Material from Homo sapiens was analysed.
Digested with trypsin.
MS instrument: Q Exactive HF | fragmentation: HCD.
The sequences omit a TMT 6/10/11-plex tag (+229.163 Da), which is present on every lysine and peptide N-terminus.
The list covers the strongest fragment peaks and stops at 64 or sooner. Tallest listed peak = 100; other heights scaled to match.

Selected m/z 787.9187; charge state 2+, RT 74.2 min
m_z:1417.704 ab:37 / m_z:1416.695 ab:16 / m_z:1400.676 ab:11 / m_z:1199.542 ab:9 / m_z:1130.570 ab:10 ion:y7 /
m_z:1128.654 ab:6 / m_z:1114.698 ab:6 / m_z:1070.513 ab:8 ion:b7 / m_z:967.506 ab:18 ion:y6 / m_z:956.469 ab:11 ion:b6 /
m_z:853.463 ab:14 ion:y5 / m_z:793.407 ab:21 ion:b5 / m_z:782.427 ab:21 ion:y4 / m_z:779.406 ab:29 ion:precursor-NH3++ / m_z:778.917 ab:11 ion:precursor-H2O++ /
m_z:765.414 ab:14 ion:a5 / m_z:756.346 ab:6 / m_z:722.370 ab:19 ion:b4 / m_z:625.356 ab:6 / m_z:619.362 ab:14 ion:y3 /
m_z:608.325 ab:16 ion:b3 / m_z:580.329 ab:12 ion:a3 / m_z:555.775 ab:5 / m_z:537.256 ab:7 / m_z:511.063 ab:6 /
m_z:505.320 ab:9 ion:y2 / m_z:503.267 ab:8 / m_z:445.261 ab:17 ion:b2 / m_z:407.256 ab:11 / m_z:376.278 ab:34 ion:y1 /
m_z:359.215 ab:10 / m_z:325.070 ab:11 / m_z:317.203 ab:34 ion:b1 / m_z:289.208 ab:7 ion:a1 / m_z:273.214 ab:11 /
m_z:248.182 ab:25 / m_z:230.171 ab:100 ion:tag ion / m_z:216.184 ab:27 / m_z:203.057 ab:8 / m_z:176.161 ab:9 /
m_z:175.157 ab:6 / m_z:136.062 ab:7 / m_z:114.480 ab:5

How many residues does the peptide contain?
9 residues.

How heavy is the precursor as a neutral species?
Evaluating 2 × (m/z − 1.00728) gives 1573.823 Da.

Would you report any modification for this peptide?
No, nothing to report.

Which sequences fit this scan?
SQYNAYNEK, 99%